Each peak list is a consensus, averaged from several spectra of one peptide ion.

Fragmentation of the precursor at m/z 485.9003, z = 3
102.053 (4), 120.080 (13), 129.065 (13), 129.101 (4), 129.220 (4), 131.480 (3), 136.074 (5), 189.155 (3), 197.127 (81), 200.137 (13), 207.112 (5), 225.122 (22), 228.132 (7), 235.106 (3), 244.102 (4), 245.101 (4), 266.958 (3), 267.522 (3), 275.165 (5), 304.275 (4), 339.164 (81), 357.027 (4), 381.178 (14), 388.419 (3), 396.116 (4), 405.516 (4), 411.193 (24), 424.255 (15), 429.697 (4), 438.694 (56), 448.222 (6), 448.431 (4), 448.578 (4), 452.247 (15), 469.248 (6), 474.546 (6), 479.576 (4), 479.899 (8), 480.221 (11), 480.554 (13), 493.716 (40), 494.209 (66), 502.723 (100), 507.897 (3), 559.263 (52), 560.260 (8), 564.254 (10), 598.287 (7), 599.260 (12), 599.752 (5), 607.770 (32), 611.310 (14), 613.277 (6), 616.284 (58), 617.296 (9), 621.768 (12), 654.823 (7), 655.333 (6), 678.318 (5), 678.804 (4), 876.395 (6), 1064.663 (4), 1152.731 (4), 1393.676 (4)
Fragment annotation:
y2 275.17
y4 469.25
y5 598.29
y6^2 381.18
y7^2 438.69
y8^2 502.72
y9^2 559.26
y10^2 616.28
y10^3 411.19
b2 225.12
b3 339.16
b4 452.25
y1-18 129.10
y8-18^2 493.72
y8-17^2 494.21
y10-17^2 607.77
b2-18 207.11
a2 197.13
a4 424.26
p-18^3 479.90
p-17^3 480.22
internal-IN-28 200.14
internal-IN 228.13
imm E 102.05
imm Y 136.07
p-17^3 isotope 480.55
Hits:
* E(pyro)INLQDYEGHQK, 0.99
Modified residues: cyclisation to pyroglutamate on E1
Chemical formula: C63H94N18O22
Intensity explained: 77%
Bond coverage: 8 of 11
Protein: Fibrinogen alpha chain (Fga, E9PV24)
Order not fixed by the main ion series: E1-I2, G9-H10, Q11-K12

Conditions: Species: Mus musculus. Fragmentation: HCD.